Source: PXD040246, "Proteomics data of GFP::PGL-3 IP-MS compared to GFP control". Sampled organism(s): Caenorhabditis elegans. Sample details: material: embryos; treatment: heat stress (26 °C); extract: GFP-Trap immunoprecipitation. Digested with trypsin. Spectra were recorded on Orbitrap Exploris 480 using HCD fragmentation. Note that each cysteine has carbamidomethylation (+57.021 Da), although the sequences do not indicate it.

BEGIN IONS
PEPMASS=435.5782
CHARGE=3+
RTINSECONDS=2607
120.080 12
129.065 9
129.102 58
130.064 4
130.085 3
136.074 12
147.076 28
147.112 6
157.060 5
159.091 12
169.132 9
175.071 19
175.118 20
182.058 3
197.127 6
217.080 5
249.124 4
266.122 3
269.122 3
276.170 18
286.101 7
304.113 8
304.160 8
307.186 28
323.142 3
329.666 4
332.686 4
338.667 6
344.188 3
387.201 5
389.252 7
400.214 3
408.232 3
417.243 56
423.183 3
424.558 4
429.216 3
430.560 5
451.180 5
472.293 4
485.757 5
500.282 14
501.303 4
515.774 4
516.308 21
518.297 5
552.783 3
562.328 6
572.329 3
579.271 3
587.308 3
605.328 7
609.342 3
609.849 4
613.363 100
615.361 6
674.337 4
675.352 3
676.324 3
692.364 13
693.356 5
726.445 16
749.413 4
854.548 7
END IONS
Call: SSEFKIPVLER, 99%
Modifications: none
Chemical formula: C59H97N15O18
Monoisotopic mass: 1303.7136 Da
Backbone bonds with an ion: 10 of 10
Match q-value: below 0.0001
Protein's organism: Caenorhabditis elegans
Precursor neutral mass: 1303.713 Da
Explained peaks: y1 at 175.118, y2 at 304.160, y3 at 417.243, y4 at 516.308, y5 at 613.363, y5++ at 307.186, y6 at 726.445, y7 at 854.548, y8++ at 501.303, y10++ at 609.342, b2 at 175.071, b3 at 304.113, b4 at 451.180, b5 at 579.271, b6 at 692.364, y3-NH3 at 400.214, b2-H2O at 157.060, b3-H2O at 286.101, b6-H2O at 674.337, a2 at 147.076, a4 at 423.183, PV-CO internal at 169.132, PV internal at 197.127, SE internal at 217.080, FK internal at 276.170, FKI internal at 389.252, EFKI internal at 518.297, immonium F at 120.080, y10++ M+1 at 609.849